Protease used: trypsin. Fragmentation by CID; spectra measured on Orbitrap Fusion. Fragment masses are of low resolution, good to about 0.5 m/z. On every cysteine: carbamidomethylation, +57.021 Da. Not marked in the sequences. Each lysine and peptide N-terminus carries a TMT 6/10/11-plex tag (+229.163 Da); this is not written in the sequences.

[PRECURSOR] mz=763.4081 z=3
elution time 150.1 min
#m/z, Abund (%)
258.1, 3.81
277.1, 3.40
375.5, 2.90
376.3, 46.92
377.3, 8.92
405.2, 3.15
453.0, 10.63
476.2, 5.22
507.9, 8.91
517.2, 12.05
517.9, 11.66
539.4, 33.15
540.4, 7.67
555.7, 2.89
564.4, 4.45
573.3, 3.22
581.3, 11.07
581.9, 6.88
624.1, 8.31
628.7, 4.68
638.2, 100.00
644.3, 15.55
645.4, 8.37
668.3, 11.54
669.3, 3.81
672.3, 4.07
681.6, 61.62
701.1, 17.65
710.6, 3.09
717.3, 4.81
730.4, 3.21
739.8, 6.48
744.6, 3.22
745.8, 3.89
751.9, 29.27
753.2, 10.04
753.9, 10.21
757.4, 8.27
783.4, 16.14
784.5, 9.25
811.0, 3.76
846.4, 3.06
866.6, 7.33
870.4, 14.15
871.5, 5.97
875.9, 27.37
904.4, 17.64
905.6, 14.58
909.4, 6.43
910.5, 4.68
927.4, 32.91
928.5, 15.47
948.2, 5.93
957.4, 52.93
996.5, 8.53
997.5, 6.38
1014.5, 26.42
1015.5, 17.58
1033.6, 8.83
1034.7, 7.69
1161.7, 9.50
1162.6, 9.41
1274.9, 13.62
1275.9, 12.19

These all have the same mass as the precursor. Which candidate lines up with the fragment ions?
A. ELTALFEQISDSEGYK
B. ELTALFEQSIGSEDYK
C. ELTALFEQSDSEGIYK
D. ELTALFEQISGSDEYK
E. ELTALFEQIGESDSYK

Option D.

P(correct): 99%
Assigned peaks:
376.3 → y1
377.3 → y1 isotope
453.0 → b6++
507.9 → y7++
517.2 → b7++
539.4 → y2
540.4 → y2 isotope
564.4 → y8++
573.3 → b3
581.3 → b8++
638.2 → b9++
644.3 → b4
645.4 → b4 isotope
668.3 → y3
669.3 → y3 isotope
672.3 → b10-H2O++
681.6 → b10++
701.1 → b11-H2O++
753.2 → b12++
783.4 → y4
784.5 → y4 isotope
811.0 → b13++
870.4 → y5
871.5 → y5 isotope
875.9 → b14++
904.4 → b6
927.4 → y6
928.5 → y6 isotope
957.4 → b15++
996.5 → y7-H2O
1014.5 → y7
1015.5 → y7 isotope
1033.6 → b7
1161.7 → b8